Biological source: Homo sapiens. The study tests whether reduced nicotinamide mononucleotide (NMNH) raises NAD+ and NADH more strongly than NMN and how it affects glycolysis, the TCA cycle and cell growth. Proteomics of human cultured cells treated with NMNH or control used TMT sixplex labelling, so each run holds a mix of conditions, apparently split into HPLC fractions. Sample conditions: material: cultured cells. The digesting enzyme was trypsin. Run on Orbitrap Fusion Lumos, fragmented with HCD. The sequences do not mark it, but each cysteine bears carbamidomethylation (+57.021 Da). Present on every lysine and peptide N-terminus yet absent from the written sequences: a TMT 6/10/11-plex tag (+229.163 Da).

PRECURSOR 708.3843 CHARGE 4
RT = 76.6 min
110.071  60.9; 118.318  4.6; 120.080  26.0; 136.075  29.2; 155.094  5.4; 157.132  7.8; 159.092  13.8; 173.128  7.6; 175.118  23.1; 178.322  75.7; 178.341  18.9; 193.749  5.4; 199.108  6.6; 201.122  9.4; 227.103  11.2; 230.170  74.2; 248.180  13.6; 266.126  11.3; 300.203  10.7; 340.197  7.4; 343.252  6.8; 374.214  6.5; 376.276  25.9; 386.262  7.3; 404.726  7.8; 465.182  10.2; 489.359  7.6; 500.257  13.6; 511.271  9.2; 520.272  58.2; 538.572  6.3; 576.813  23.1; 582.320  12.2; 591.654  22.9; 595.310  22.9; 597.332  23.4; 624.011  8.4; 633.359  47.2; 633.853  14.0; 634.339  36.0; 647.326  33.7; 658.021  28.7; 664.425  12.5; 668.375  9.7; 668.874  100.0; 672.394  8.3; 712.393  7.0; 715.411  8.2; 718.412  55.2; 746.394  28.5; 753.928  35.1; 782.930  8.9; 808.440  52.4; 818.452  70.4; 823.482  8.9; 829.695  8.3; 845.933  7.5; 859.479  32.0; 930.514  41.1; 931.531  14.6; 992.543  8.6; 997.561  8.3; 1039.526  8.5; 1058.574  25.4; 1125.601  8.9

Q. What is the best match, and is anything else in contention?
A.
- GRPGPETDLLAVAEHQALVFGGGPGR (confidence 99%)

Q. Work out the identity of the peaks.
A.
b11++	668.874
tag ion	230.170
b14++	818.452
imm. H	110.071
b8++	520.272
b12++	718.412
b10++	633.359
y10	930.514
b16+++	634.339
b13++	753.928
y7	647.326
y9	859.479
b17+++	658.021
y8	746.394
imm. F	120.080
y11	1058.574
b9++	576.813
y1	175.118
b15+++	591.654
y6	500.257
int HQ	266.126
int PE	227.103
b8-H2O++	511.271
b8	1039.526
int PE-CO	199.108

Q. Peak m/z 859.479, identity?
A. At m/z 859.479: y9, corresponding to the last 9 residues (LVFGGGPGR), charge 1+.

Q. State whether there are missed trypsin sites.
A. Zero missed sites.

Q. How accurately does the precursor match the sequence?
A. Referenced to the computed m/z of 708.3845, the error is -0.3 ppm.

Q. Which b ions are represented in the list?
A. b8, b9, b10, b11, b12, b13, b14, b15, b16 and b17.